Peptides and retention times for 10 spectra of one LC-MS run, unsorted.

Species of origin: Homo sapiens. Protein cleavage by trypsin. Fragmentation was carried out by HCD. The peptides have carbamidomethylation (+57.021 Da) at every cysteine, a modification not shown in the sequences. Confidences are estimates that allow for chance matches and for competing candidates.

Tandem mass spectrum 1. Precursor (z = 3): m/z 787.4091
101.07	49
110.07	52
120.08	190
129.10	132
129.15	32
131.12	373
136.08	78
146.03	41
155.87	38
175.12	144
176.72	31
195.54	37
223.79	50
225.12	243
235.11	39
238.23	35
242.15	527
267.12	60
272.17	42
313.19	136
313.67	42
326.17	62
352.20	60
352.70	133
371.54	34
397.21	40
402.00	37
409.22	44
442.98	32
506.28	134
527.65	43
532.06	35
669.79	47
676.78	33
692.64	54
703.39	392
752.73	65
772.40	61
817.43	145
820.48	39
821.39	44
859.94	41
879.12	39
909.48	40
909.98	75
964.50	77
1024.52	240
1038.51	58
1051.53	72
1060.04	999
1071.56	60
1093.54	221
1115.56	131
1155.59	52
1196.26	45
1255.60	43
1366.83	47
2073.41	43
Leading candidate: LQATEVRICPVEFNPNFVAR (firm)
Explained peaks: Imm-Q 101.07 | Imm-F 120.08 | y1 175.12 | b2-NH3 225.12 | b2 242.15 | b3 313.19 | int PVE 326.17 | y6 2+ 352.20 | b4-NH3 397.21 | y7 2+ 409.22 | y6 703.39 | b13 2+ 772.40 | y7 817.43 | y14 2+ 859.94 | y15 2+ 909.48 | y15 2+ isotope 909.98 | y8 964.50 | y17 2+ 1024.52 | y18-NH3 2+ 1051.53 | y18 2+ 1060.04 | b9 1071.56 | y9 1093.54 | y19-NH3 2+ 1115.56
Retention time: 123.2 min

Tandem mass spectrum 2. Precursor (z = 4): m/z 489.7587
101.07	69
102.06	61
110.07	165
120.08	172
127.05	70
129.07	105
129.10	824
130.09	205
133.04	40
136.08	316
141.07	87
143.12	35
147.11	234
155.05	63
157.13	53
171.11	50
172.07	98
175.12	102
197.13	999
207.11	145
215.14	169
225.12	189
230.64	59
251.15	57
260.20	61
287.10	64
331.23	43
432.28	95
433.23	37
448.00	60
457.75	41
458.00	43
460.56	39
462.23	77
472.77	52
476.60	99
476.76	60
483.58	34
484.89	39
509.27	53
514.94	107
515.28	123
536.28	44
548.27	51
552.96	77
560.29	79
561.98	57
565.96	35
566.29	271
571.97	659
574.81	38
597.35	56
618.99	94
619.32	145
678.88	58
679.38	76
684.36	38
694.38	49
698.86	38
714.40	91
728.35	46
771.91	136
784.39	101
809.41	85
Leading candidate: ELGNDAYKKKDFDTALK (firm)
Explained peaks: a1 102.06 | Imm-F 120.08 | y1-H2O 129.10 | y1-NH3 130.09 | Imm-Y 136.08 | y1 147.11 | a2 215.14 | b2-H2O 225.12 | y2 260.20 | int GND 287.10 | y3 331.23 | y4 432.28 | y12 3+ 476.60 | y13 3+ 514.94 | y13 3+ isotope 515.28 | y14 3+ 552.96 | y15 3+ 571.97 | y10 2+ 597.35 | y11 2+ 678.88 | y11 2+ isotope 679.38 | y6 694.38 | y12 2+ 714.40 | y13 2+ 771.91 | y7 809.41
Retention time: 35.6 min

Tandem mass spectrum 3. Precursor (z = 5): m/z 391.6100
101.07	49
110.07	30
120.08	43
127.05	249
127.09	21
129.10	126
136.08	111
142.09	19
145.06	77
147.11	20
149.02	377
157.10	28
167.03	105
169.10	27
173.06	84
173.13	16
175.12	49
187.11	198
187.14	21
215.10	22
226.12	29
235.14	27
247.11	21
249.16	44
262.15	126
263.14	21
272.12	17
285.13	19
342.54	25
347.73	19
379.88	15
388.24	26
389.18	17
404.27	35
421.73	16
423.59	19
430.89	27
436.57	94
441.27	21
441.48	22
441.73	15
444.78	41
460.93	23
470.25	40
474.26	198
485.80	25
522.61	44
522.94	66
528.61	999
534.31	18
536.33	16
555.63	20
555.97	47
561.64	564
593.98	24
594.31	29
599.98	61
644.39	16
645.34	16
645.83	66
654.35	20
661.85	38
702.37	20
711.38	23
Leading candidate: VGDVYIPRDRYTKESR (good)
Explained peaks: a2 129.10 | Imm-Y 136.08 | int GD-CO 145.06 | b2 157.10 | int GD 173.06 | y1 175.12 | int DV-CO 187.11 | int DV 215.10 | int VY-CO 235.14 | y2 262.15 | int VY 263.14 | b3 272.12 | y10 3+ 436.57 | y7 2+ 470.25 | y11 3+ 474.26 | y12 3+ 528.61 | y13 3+ 561.64 | b15 3+ 593.98 | b15 3+ isotope 594.31 | y14 3+ 599.98 | y10-H2O 2+ 645.34 | y10-NH3 2+ 645.83 | y10 2+ 654.35 | y11-NH3 2+ 702.37
Retention time: 30.4 min

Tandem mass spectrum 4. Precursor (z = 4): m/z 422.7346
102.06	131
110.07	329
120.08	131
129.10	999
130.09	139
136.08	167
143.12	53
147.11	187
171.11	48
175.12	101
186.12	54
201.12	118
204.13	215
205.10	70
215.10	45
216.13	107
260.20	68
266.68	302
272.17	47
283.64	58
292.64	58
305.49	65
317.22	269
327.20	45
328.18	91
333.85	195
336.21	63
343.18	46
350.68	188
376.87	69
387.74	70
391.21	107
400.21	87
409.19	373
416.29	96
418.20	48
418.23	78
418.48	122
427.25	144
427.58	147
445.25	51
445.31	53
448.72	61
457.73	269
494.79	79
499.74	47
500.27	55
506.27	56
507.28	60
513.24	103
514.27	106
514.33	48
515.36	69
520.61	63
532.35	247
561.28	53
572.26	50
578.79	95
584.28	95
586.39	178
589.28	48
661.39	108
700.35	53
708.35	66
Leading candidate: HRDYKVDLESKLGK (firm)
Explained peaks: Imm-E 102.06 | Imm-H 110.07 | y1-H2O 129.10 | y1-NH3 130.09 | Imm-Y 136.08 | int LG-CO 143.12 | y1 147.11 | int LG 171.11 | y2-H2O 186.12 | y2 204.13 | b3 2+ 205.10 | int VD 215.10 | int SK 216.13 | y5 2+ 266.68 | b7 3+ 305.49 | y3 317.22 | b8 3+ 343.18 | b5 2+ 350.68 | y7 2+ 387.74 | b6-H2O 2+ 391.21 | b6 2+ 400.21 | b3 409.19 | parent-H2O 4+ 418.23 | parent-NH3 4+ 418.48 | y11 3+ 427.25 | y11 3+ isotope 427.58 | y8 2+ 445.25 | y4 445.31 | b7-H2O 2+ 448.72 | b7 2+ 457.73 | y9 2+ 494.79 | b8 2+ 514.27 | y5-H2O 514.33 | y5 532.35 | b4 572.26 | b9 2+ 578.79 | y6 661.39 | b5 700.35
Retention time: 30.8 min

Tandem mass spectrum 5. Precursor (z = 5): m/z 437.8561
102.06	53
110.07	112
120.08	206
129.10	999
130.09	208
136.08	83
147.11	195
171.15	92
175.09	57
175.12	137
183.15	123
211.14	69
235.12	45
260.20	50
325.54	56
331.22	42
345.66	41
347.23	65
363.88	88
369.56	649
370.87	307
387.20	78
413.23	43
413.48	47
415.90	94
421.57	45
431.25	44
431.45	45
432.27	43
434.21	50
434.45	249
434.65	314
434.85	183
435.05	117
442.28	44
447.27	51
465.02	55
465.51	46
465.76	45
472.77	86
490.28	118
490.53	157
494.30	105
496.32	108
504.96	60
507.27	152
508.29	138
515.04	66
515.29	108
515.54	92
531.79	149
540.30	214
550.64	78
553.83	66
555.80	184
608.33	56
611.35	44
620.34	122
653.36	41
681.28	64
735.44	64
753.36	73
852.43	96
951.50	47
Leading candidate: KVVHRTATADDKKLQFSLK (firm)
Explained peaks: Imm-H 110.07 | Imm-F 120.08 | y1-H2O 129.10 | y1-NH3 130.09 | y1 147.11 | b2-NH3 211.14 | y2 260.20 | y8 3+ 331.22 | y3 347.23 | y9 3+ 369.56 | y7 2+ 432.27 | parent-NH3 5+ 434.45 | parent-NH3 5+ isotope 434.65 | parent-NH3 5+ 2nd isotope 434.85 | parent-NH3 5+ 3rd isotope 435.05 | b8 2+ 447.27 | y4 494.30 | y8 2+ 496.32 | b10-NH3 2+ 531.79 | b10 2+ 540.30 | y9 2+ 553.83 | y10 2+ 611.35 | y16 3+ 620.34 | y17 3+ 653.36 | y6 735.44
Retention time: 26.9 min

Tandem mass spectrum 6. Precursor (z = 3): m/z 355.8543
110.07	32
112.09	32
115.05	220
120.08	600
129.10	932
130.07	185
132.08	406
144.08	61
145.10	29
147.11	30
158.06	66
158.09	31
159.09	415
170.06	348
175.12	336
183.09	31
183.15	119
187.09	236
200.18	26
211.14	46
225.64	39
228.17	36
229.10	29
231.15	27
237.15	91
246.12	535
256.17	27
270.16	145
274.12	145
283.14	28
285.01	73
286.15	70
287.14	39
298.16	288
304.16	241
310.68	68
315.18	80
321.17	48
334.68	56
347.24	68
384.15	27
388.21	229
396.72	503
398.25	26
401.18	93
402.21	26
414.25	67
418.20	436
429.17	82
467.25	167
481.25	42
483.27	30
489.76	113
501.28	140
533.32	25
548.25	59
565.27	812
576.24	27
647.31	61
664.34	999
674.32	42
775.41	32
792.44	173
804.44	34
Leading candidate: SWKVFNER (firm)
Explained peaks: Imm-R-NH3 112.09 | Imm-F 120.08 | y1-NH3 158.09 | Imm-W 159.09 | y1 175.12 | int KV-CO 200.18 | int KV 228.17 | a2 246.12 | b2 274.12 | y4 2+ 283.14 | y2-H2O 286.15 | y2-NH3 287.14 | y2 304.16 | int WK 315.18 | y6-NH3 2+ 388.21 | y6 2+ 396.72 | y3-NH3 401.18 | b3 402.21 | int WKV 414.25 | y3 418.20 | y7-NH3 2+ 481.25 | b4-H2O 483.27 | y7 2+ 489.76 | b4 501.28 | y4-NH3 548.25 | y4 565.27 | y5-NH3 647.31 | y5 664.34 | y6-NH3 775.41 | y6 792.44
Retention time: 45.2 min

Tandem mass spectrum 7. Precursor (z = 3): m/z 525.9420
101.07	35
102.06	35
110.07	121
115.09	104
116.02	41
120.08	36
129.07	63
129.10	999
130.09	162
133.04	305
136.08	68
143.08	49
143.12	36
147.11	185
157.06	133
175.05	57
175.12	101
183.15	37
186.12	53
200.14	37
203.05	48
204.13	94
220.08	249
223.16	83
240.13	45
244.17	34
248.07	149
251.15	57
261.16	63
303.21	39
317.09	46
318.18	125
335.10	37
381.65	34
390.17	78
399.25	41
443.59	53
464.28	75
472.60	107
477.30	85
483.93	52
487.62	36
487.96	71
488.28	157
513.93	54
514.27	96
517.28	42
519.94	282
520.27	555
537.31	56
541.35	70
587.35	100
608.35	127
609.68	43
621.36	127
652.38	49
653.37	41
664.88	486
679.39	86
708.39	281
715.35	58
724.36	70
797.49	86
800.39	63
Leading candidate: CSSCKRPIVGLGGGK (firm)
Explained peaks: y1-H2O 129.10 | y1-NH3 130.09 | a1 133.04 | y1 147.11 | y2-H2O 186.12 | y2 204.13 | a2 220.08 | b2 248.07 | y3 261.16 | b3-H2O 317.09 | y4 318.18 | b3 335.10 | b6-NH3 2+ 381.65 | b6 2+ 390.17 | y9 2+ 399.25 | y13 3+ 443.59 | y14 3+ 472.60 | y10 2+ 477.30 | y6 488.28 | parent-H2O 3+ 519.94 | parent-NH3 3+ 520.27 | y11 2+ 541.35 | y7 587.35 | y12 2+ 621.36 | y13 2+ 664.88 | y14 2+ 708.39 | b14 2+ 715.35 | y9 797.49
Retention time: 24.0 min

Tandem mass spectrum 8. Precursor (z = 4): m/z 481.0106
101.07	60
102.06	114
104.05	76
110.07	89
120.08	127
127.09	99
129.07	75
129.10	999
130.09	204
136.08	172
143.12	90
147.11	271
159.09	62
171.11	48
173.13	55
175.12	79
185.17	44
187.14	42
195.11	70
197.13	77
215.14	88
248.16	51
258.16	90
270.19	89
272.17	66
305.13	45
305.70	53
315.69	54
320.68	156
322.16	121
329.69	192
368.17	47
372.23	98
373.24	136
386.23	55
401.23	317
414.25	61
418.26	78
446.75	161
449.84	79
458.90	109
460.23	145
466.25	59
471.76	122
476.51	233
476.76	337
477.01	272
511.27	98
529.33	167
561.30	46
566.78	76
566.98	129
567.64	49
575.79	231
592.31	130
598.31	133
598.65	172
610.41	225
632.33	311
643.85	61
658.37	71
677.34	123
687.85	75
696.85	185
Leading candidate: RLMKELEEIRKCGMK (firm)
Explained peaks: Imm-E 102.06 | Imm-M 104.05 | b2-NH3 2+ 127.09 | y1-H2O 129.10 | y1-NH3 130.09 | y1 147.11 | b2 270.19 | b5-H2O 2+ 320.68 | b5 2+ 329.69 | a3 373.24 | b6 2+ 386.23 | b3 401.23 | y7 2+ 446.75 | parent-H2O 4+ 476.51 | parent-NH3 4+ 476.76 | parent-NH3 4+ isotope 477.01 | y8 2+ 511.27 | b4 529.33 | y9-H2O 2+ 566.78 | y9 2+ 575.79 | b14 3+ 592.31 | y10 2+ 632.33 | b5 658.37 | y11-H2O 2+ 687.85 | y11 2+ 696.85
Retention time: 44.0 min

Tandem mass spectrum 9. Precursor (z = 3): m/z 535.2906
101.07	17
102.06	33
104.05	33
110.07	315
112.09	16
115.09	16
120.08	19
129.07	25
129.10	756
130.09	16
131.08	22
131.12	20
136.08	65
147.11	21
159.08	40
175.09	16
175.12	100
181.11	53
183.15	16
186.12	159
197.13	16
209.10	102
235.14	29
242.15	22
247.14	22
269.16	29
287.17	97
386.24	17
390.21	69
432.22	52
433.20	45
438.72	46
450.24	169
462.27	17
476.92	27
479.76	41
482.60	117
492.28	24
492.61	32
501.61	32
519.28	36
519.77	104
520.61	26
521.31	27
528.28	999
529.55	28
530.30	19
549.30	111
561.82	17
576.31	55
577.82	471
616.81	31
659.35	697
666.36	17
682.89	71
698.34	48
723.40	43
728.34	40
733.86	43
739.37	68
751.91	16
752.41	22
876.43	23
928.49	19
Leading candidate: TGKYVPPSLRDGASR (firm)
Explained peaks: int GA-CO 101.07 | Imm-R-NH3 112.09 | int GA 129.07 | a2 131.08 | Imm-Y 136.08 | b2 159.08 | y1 175.12 | int GK 186.12 | int VP 197.13 | b3-H2O 269.16 | b3 287.17 | y4 390.21 | b4-H2O 432.22 | b4 450.24 | y9 2+ 479.76 | y13 3+ 482.60 | y14 3+ 501.61 | y10-H2O 2+ 519.28 | y10-NH3 2+ 519.77 | a5 521.31 | y10 2+ 528.28 | b5 549.30 | y11 2+ 577.82 | y12 2+ 659.35 | int PPSLRD 666.36 | y13 2+ 723.40 | y14 2+ 751.91 | y14 2+ isotope 752.41
Retention time: 26.9 min

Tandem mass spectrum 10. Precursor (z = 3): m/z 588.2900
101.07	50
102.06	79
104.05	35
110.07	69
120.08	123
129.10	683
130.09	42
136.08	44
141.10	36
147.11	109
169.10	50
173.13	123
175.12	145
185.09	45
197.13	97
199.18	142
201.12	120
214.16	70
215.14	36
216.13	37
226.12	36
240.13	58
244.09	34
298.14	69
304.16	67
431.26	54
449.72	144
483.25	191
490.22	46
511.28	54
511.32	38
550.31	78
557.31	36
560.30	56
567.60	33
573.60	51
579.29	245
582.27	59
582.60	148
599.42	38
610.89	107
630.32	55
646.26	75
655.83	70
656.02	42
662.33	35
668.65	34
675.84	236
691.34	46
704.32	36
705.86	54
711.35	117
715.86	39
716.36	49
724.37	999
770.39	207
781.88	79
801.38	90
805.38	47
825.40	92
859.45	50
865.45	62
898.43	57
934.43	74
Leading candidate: LSDPPGRAAPPDVGEER (good)
Explained peaks: Imm-E 102.06 | int AP-CO 141.10 | int AP 169.10 | a2 173.13 | y1 175.12 | b2 201.12 | int AAP 240.13 | b3-H2O 298.14 | y2 304.16 | y8 2+ 449.72 | y14 3+ 483.25 | y4 490.22 | int PPGRAA 550.31 | b12-NH3 2+ 579.29 | y13 2+ 675.84 | y6 704.32 | y14-NH3 2+ 715.86 | y14-NH3 2+ isotope 716.36 | y14 2+ 724.37 | y15 2+ 781.88 | y7 801.38 | y16 2+ 825.40 | b9 865.45 | y8 898.43
Retention time: 32.9 min